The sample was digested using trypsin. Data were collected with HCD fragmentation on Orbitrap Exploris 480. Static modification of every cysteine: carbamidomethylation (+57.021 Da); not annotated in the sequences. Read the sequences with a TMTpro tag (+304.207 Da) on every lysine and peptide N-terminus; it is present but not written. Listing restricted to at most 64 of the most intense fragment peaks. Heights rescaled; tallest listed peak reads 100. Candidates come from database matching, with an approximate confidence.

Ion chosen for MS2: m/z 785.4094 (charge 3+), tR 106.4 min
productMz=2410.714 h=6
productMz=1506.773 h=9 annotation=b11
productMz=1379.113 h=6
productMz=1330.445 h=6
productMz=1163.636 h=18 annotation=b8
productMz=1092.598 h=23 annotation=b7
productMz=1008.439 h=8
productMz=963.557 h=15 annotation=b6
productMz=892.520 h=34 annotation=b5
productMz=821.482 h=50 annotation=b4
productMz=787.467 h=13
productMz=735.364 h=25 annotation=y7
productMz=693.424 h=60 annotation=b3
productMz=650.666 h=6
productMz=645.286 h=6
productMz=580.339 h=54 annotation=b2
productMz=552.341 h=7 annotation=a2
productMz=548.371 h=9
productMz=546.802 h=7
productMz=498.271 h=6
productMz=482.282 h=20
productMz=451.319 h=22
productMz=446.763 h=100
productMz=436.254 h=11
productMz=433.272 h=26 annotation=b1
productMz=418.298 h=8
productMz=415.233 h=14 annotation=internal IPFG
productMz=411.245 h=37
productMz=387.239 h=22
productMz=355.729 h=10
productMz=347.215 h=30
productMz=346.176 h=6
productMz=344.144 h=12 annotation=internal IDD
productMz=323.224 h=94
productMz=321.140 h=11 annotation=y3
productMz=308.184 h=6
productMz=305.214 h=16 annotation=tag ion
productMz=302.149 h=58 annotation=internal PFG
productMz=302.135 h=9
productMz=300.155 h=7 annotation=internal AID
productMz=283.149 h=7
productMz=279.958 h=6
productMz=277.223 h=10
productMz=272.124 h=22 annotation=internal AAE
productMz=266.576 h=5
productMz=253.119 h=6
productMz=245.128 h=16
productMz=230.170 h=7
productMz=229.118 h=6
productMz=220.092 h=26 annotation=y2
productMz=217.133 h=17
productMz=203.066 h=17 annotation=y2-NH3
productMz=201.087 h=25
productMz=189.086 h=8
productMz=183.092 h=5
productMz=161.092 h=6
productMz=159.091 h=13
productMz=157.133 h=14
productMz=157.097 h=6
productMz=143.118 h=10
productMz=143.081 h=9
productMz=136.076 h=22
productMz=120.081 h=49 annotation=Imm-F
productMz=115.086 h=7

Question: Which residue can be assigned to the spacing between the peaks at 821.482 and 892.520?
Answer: Gap 71.038: alanine (A), residue mass 71.037.

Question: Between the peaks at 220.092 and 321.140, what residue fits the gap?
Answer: Between the peaks lies a gap of 101.048, matching threonine (T), for which the residue mass is 101.048.

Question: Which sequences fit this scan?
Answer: QFLQAAEAIDDIPFGITSN
Probability: 0.99

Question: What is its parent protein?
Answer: Protein disulfide-isomerase (P4HB, P07237), residues 171 to 189.